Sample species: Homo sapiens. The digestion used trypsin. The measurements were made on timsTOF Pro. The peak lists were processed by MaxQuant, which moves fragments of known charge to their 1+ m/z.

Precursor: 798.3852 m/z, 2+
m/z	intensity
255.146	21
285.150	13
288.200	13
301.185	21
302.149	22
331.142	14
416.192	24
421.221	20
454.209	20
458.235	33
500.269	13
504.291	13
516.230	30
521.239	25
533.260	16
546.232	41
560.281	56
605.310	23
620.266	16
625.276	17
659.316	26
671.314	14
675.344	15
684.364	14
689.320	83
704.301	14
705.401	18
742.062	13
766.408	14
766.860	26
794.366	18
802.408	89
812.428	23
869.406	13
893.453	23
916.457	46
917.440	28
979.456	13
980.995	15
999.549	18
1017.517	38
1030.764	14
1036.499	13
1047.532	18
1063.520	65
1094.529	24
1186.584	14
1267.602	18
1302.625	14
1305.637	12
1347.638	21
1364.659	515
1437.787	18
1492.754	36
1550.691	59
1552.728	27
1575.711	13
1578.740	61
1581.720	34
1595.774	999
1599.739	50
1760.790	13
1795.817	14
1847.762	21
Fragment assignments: 560.281 y_5; 689.320 y_6; 802.408 y_7; 916.457 y_8; 1063.520 y_9; 1267.602 y_11; 1364.659 y_12; 1492.754 y_13; 533.260 b_5; 794.366 b_7; 1036.499 b_9; 255.146 y_2-NH3; 671.314 y_6-H2O; 1347.638 y_12-NH3; 516.230 b_5-NH3; 1595.774 prec; 302.149 int. PGF
Match: CKPGFFNLESSNPR
ID confidence: 0.99
Competing matches: none in contention
Mods: none
Bonds covered: 8 of 13
Protein match: Laminin subunit gamma-1 (LAMC1, P11047)
Taxon: Homo sapiens